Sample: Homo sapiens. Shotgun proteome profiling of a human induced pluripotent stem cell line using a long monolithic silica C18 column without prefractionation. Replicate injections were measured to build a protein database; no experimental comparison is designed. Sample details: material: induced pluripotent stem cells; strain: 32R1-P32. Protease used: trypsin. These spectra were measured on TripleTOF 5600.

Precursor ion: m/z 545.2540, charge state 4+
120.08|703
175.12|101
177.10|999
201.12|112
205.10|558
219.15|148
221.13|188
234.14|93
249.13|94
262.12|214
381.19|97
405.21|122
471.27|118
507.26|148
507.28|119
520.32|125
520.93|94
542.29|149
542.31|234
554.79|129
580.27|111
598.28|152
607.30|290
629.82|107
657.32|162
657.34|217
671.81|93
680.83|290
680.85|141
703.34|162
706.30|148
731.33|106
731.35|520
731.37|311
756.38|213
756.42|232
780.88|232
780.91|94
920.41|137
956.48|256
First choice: ATGEADVEFVTHEDAVAAMSK [0.90]
Mods: none | Chemical formula: C92H144N24O35S | Calculated monoisotopic mass: 2176.9947 Da | Error: -3.6 ppm | Explained intensity: 21% | Bonds covered: 6 of 20 | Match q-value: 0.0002 | Protein match: Heterogeneous nuclear ribonucleoprotein H3 (HNRNPH3, P31942) | Protein positions: 233-253 | Taxon: Homo sapiens | Precursor neutral mass: 2176.987 Da
Peak assignments:
  120.08 F immonium
  234.14 y2
  507.26 y5
  580.27 y11^2
  607.30 y17^3
  629.82 y12^2
  703.34 y13^2
  920.41 b9